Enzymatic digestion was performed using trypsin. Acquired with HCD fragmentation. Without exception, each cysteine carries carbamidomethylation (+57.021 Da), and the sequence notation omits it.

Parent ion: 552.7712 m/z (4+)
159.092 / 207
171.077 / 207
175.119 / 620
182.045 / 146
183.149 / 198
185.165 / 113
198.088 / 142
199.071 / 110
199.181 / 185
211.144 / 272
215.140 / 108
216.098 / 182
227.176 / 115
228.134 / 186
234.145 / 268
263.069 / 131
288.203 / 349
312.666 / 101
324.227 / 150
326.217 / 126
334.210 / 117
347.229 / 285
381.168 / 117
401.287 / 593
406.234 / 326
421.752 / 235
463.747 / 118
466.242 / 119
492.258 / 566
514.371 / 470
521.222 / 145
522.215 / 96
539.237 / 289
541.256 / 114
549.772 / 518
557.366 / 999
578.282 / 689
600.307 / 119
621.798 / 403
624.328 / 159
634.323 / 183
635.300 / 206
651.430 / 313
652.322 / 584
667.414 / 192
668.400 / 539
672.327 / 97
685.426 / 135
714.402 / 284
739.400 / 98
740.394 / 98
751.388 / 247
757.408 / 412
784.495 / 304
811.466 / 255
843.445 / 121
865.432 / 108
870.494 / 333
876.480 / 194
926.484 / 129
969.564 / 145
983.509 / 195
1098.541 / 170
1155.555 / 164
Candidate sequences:
1. WGHSAIVNTSGN(+0.98)GDCHIILR: very high
Formula: C94H146N30O30S
Error: +0.7 ppm
Intensity explained: 55%
Cleavages seen: 16 of 19
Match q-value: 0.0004
Stretches of unproven order: W1-H3, S4-A5
Assigned peaks: 175.119 = y1, 288.203 = y2, 401.287 = y3, 514.371 = y4, 651.430 = y5, 326.217 = y5^2+, 811.466 = y6, 406.234 = y6^2+, 926.484 = y7, 463.747 = y7^2+, 983.509 = y8, 492.258 = y8^2+, 1098.541 = y9, 549.772 = y9^2+, 1155.555 = y10, 578.282 = y10^2+, 621.798 = y11^2+, 672.327 = y12^2+, 381.168 = b3, 539.237 = b5, 652.322 = b6, 751.388 = b7, 865.432 = b8, 541.256 = y9-NH3^2+, 521.222 = b5-H2O, 624.328 = a6, 198.088 = int(NT-H2O), 199.181 = int(II-CO), 216.098 = int(NT), 227.176 = int(II), 159.092 = W immonium